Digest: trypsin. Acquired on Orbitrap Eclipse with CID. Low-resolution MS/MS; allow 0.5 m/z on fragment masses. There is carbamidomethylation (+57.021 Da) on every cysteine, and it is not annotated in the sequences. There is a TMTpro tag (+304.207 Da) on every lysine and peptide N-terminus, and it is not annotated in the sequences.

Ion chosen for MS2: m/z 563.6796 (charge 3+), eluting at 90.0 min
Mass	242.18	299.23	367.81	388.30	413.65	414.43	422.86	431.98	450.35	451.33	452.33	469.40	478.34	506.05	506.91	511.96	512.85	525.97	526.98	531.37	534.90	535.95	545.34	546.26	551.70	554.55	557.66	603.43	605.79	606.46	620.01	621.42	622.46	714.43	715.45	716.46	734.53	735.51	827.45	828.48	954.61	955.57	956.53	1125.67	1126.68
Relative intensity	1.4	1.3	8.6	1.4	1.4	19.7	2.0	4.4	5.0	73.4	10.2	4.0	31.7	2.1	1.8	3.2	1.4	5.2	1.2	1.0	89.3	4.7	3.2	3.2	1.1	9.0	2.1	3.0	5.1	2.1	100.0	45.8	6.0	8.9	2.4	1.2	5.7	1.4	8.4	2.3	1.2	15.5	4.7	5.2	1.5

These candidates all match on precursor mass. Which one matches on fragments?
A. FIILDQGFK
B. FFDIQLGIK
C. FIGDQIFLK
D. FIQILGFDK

Candidate B, FFDIQLGIK.

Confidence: confident, 99%
Explained peaks: 451.33 y1 | 621.42 y3 | 734.53 y4 | 367.81 y4^2+ | 431.98 y5^2+ | 714.43 b3 | 827.45 b4 | 414.43 b4^2+ | 955.57 b5 | 478.34 b5^2+ | 534.90 b6^2+ | 1125.67 b7 | 620.01 b8^2+ | 603.43 y3-18 | 422.86 y5-18^2+ | 469.40 b5-18^2+ | 525.97 b6-18^2+ | 554.55 b7-18^2+ | 557.66 prec-18^3+ | 622.46 y3 isotope | 715.45 b3 isotope | 735.51 y4 isotope | 828.48 b4 isotope | 956.53 b5 isotope | 1126.68 b7 isotope